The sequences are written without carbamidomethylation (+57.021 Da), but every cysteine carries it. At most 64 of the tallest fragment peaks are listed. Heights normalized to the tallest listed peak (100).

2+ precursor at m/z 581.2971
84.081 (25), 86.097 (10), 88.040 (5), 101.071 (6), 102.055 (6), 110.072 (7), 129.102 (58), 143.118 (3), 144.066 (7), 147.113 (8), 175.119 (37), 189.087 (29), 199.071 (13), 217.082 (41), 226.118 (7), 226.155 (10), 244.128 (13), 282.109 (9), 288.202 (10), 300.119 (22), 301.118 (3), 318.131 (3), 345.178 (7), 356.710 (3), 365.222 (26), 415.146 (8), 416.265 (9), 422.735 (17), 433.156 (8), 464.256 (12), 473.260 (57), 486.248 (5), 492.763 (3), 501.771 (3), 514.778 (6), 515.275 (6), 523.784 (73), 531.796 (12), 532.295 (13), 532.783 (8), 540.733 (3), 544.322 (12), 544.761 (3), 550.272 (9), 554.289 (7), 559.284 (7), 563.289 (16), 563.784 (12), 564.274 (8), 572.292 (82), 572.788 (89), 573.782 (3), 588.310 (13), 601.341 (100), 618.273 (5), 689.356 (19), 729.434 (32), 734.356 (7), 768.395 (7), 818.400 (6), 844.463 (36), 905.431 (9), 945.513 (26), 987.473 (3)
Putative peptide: DTTDKGQQLR
Match confidence: 99%
PTMs: none
Elemental formula: C46H80N16O19
Mass error: +0.9 ppm
Bonds covered: 9 of 9
Taxon: Homo sapiens
Fragment ions:
| m/z | ion |
|---|---|
| 175.12 | y1 |
| 288.20 | y2 |
| 416.27 | y3 |
| 544.32 | y4 |
| 601.34 | y5 |
| 729.43 | y6 |
| 365.22 | y6(2+) |
| 844.46 | y7 |
| 422.74 | y7(2+) |
| 945.51 | y8 |
| 473.26 | y8(2+) |
| 523.78 | y9(2+) |
| 217.08 | b2 |
| 318.13 | b3 |
| 433.16 | b4 |
| 618.27 | b6 |
| 987.47 | b9 |
| 356.71 | y6-17(2+) |
| 464.26 | y8-18(2+) |
| 514.78 | y9-18(2+) |
| 515.28 | y9-17(2+) |
| 199.07 | b2-18 |
| 300.12 | b3-18 |
| 415.15 | b4-18 |
| 88.04 | a1 |
| 189.09 | a2 |
| 572.29 | parent-18(2+) |
| 572.79 | parent-17(2+) |
| 244.13 | internal-DK |
| 345.18 | internal-TDK |
| 84.08 | Imm-K-17 |
| 86.10 | Imm-L/I |
| 101.07 | Imm-Q |

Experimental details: The material is from Homo sapiens. Sample conditions: material: glioblastoma cell line cells. Peptides were fragmented with HCD.